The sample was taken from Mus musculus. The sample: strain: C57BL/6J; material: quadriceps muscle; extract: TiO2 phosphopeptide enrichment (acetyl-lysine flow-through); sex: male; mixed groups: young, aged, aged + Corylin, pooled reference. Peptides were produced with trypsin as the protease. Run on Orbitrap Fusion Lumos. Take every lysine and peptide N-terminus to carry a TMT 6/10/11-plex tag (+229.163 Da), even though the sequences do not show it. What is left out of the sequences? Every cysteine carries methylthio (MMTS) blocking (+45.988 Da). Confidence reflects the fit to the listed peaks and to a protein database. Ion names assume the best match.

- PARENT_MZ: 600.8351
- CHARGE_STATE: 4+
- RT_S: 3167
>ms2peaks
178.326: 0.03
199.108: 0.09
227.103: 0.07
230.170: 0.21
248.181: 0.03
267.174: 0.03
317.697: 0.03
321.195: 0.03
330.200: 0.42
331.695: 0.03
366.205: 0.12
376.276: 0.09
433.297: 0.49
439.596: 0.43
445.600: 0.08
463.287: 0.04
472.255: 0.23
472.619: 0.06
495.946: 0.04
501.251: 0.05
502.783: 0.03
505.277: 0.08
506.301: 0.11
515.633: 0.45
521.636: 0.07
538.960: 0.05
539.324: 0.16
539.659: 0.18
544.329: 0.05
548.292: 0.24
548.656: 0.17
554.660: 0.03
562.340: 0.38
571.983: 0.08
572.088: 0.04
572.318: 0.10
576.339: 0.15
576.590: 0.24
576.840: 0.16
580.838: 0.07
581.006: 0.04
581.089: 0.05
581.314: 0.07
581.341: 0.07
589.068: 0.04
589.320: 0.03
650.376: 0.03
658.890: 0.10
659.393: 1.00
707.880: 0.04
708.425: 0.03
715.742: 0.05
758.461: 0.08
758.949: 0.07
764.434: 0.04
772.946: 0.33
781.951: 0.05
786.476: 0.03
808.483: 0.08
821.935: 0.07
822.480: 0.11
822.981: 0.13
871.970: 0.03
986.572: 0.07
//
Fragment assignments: 376.276 y_1, 433.297 y_2, 562.340 y_3, 659.393 y_4, 330.200 y_4²⁺, 758.461 y_5, 986.572 y_7, 786.476 y_10²⁺, 267.174 b_2²⁺, 331.695 b_3²⁺, 707.880 b_7²⁺, 472.255 b_7³⁺, 505.277 b_8³⁺, 821.935 b_9²⁺, 548.292 b_9³⁺, 581.314 b_10³⁺, 544.329 y_3-H2O, 321.195 y_4-H2O²⁺, 366.205 b_4-H3PO4²⁺, 658.890 b_7-H3PO4²⁺, 708.425 b_8-H3PO4²⁺, 772.946 b_9-H3PO4²⁺, 822.480 b_10-H3PO4²⁺, 576.339 parent-H3PO4⁴⁺, 199.108 PE-CO internal, 227.103 PE internal, 230.170 whole tag, 576.590 parent-H3PO4⁴⁺ iso1, 576.840 parent-H3PO4⁴⁺ iso2, 822.981 b_10-H3PO4²⁺ iso1
Candidate peptides:
1. FRES(ph)LKDVEVPEGK (0.99)
Mods: phosphorylation on S4
Calculated mass: 2399.3070 Da
Precursor mass error: +1.8 ppm
Share of listed intensity explained: 64%
Bonds covered: 10 of 13
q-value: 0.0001
Organism: Mus musculus
Order taken from the database: F1-R2, L5-D7